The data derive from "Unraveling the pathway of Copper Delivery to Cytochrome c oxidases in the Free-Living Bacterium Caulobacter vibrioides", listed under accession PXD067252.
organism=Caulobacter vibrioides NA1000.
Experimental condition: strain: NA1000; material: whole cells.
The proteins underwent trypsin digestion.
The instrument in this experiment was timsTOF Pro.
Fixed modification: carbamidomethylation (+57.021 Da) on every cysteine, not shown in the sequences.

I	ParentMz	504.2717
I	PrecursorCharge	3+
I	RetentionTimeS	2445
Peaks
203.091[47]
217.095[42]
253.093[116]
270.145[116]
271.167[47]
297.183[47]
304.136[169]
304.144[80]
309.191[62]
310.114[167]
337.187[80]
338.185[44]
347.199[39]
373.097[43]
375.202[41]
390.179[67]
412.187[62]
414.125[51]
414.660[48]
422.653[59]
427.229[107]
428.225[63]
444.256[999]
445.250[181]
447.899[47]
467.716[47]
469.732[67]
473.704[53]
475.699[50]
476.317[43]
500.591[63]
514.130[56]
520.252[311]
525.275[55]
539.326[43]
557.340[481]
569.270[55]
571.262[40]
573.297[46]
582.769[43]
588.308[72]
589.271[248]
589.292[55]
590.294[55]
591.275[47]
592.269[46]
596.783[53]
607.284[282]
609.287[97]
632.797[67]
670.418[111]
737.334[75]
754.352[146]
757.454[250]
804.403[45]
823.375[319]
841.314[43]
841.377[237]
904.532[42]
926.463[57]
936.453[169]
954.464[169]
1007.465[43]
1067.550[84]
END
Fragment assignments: 347.199 (y3), 444.256 (y4), 557.340 (y5), 670.418 (y6), 757.454 (y7), 904.532 (y8), 253.093 (b2), 310.114 (b3), 520.252 (b5), 607.284 (b6), 304.144 (b6^2), 754.352 (b7), 841.377 (b8), 954.464 (b9), 1067.550 (b10), 427.229 (y4-NH3), 539.326 (y5-H2O), 589.271 (b6-H2O), 823.375 (b8-H2O), 412.187 (b8-H2O^2), 936.453 (b9-H2O), 525.275 (b10-H2O^2), 270.145 (int PAT)
Candidate: DHGPLSFSLLPATR (0.99)
Modifications: none
Formula: C68H107N19O20
Monoisotopic mass: 1509.7940 Da
Precursor mass error: -0.5 ppm
Protein's organism: Caulobacter vibrioides